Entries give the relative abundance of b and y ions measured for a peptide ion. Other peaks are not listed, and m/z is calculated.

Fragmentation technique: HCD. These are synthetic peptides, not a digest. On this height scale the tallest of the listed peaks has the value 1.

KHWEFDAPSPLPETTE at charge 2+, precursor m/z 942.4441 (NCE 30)
148.060=0.05 = y1+;
249.108=0.12 = y2+;
266.161=0.08 = b2+;
350.156=0.14 = y3+;
452.240=0.05 = b3+;
479.198=0.02 = y4+;
549.754=0.03 = b9++;
576.251=1.00 = y5+;
581.283=0.05 = b4+;
598.280=0.04 = b10++;
654.822=0.07 = b11++;
689.335=0.03 = y6+;
703.349=0.03 = b12++;
728.352=0.06 = b5+;
767.870=0.05 = b13++;
786.388=0.14 = y7+;
818.394=0.03 = b14++;
843.378=0.13 = b6+;
868.918=0.04 = b15++;
873.420=0.02 = y8+;
914.416=0.30 = b7+;
970.473=0.06 = y9+;
1011.468=0.04 = b8+;
1041.510=0.03 = y10+;
1098.500=0.18 = b9+;
1195.553=0.02 = b10+;
1308.637=0.78 = b11+;
1534.733=0.04 = b13+

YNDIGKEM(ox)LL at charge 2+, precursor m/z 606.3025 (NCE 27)
132.102=0.13 = y1+;
245.186=0.17 = y2+;
278.114=0.52 = b2+;
393.140=0.80 = b3+;
484.213=0.17 = b8++;
506.225=0.09 = b4+;
540.755=0.11 = b9++;
563.246=0.04 = b5+;
649.359=0.06 = y5+;
706.380=1.00 = y6+;
819.464=0.37 = y7+;
934.491=0.71 = y8+;
967.419=0.27 = b8+;
1048.534=0.22 = y9+;
1080.503=0.14 = b9+

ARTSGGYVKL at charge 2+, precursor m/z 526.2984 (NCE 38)
132.102=0.02 = y1+;
228.146=0.03 = b2+;
260.197=0.33 = y2+;
473.247=0.02 = b5+;
530.268=0.34 = b6+;
693.331=1.00 = b7+;
792.400=0.43 = b8+;
920.495=0.03 = b9+

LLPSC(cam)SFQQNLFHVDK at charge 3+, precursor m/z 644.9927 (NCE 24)
147.113=0.01 = y1+;
227.175=0.13 = b2+;
262.140=0.01 = y2+;
361.208=0.02 = y3+;
498.267=0.02 = y4+;
645.336=0.19 = y5+;
681.844=0.01 = y11++;
761.859=0.05 = y12++;
805.375=0.05 = y13++;
853.901=1.00 = y14++;
872.462=0.02 = y7+;
910.443=0.01 = y15++;
1000.521=0.01 = y8+

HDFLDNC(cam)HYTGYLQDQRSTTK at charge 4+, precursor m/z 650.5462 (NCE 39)
147.113=0.36 = y1+;
248.160=0.13 = y2+;
253.093=1.00 = b2+;
349.208=0.04 = y3+;
360.704=0.18 = y6++;
371.661=0.03 = b6++;
400.162=0.27 = b3+;
436.240=0.06 = y4+;
482.246=0.04 = y8++;
513.246=0.17 = b4+;
520.206=0.21 = b8++;
538.788=0.05 = y9++;
566.613=0.02 = y14+++;
601.738=0.09 = b9++;
620.320=0.02 = y10++;
628.273=0.24 = b5+;
648.831=0.04 = y11++;
652.262=0.07 = b10++;
680.772=0.22 = b11++;
696.313=0.02 = y17+++;
699.355=0.07 = y12++;
720.400=0.47 = y6+;
742.315=0.17 = b6+;
762.304=0.05 = b12++;
780.886=0.04 = y13++;
835.427=0.26 = y7+;
849.416=0.02 = y14++;
902.346=0.27 = b7+;
929.431=0.05 = y15++;
963.485=0.25 = y8+;
1039.405=0.05 = b8+;
1076.569=0.12 = y9+;
1296.654=0.07 = y11+;
1397.702=0.07 = y12+;
1560.765=0.03 = y13+

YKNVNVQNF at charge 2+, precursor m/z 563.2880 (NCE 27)
166.086=0.97 = y1+;
280.129=1.00 = y2+;
292.166=0.32 = b2+;
359.698=0.11 = b6++;
406.208=0.14 = b3+;
408.188=0.39 = y3+;
423.727=0.18 = b7++;
480.749=0.25 = b8++;
505.277=0.40 = b4+;
507.256=0.07 = y4+;
619.320=0.37 = b5+;
621.299=0.14 = y5+;
718.388=0.65 = b6+;
846.447=0.62 = b7+;
960.490=0.45 = b8+

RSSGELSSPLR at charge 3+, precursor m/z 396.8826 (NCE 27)
175.119=0.08 = y1+;
193.132=0.12 = y3++;
236.648=0.03 = y4++;
244.140=0.01 = b2+;
259.122=0.01 = b5++;
288.203=0.04 = y2+;
331.172=0.03 = b3+;
359.180=0.03 = b7++;
385.256=0.38 = y3+;
388.194=0.17 = b4+;
472.288=0.30 = y4+;
517.237=1.00 = b5+;
559.320=0.51 = y5+;
630.321=0.19 = b6+;
672.404=0.05 = y6+;
717.353=0.04 = b7+

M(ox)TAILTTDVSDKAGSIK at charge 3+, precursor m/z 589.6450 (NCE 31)
147.113=0.21 = y1+;
249.090=0.54 = b2+;
260.197=0.02 = y2+;
302.195=0.03 = y6++;
320.127=0.17 = b3+;
403.224=0.07 = y8++;
404.250=0.05 = y4+;
433.212=0.09 = b4+;
452.759=0.15 = y9++;
475.287=0.07 = y5+;
510.272=0.08 = y10++;
560.796=0.23 = y11++;
603.382=0.09 = y6+;
611.320=0.61 = y12++;
667.862=1.00 = y13++;
718.409=0.11 = y7+;
724.404=0.41 = y14++;
759.922=0.41 = y15++;
805.441=0.38 = y8+;
810.446=0.08 = y16++;
904.510=0.11 = y9+;
1019.537=0.14 = y10+;
1120.584=0.18 = y11+;
1221.632=0.16 = y12+;
1334.716=0.05 = y13+

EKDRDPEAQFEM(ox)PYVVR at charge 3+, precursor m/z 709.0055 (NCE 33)
175.119=0.20 = y1+;
258.145=0.02 = b2+;
274.187=0.09 = y2+;
317.190=0.14 = y5++;
373.256=0.10 = y3+;
390.707=0.08 = y6++;
435.701=0.03 = b7++;
471.220=0.07 = b8++;
528.763=0.02 = y8++;
529.273=0.05 = b4+;
535.249=0.15 = b9++;
536.319=0.10 = y4+;
608.783=0.05 = b10++;
633.372=1.00 = y5+;
644.300=0.29 = b5+;
673.305=0.09 = b11++;
741.353=0.04 = b6+;
746.822=0.03 = b12++;
780.407=0.23 = y6+;
870.395=0.13 = b7+;
876.922=0.03 = y14++;
909.450=0.23 = y7+;
934.436=0.08 = y15++;
941.432=0.18 = b8+;
1056.518=0.18 = y8+;
1069.491=0.17 = b9+;
1184.577=0.05 = y9+;
1216.559=0.05 = b10+;
1345.602=0.02 = b11+

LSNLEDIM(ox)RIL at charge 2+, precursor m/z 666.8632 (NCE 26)
132.102=0.18 = y1+;
201.123=0.23 = b2+;
245.186=0.12 = y2+;
315.166=0.43 = b3+;
401.287=0.13 = y3+;
428.250=0.17 = b4+;
544.774=0.34 = b9++;
548.323=0.23 = y4+;
557.293=0.06 = b5+;
566.805=0.06 = y9++;
601.316=0.12 = b10++;
610.321=0.06 = y10++;
661.407=0.17 = y5+;
776.433=0.50 = y6+;
905.476=1.00 = y7+;
1018.560=0.27 = y8+;
1088.541=0.17 = b9+;
1132.603=0.20 = y9+;
1201.625=0.07 = b10+;
1219.635=0.21 = y10+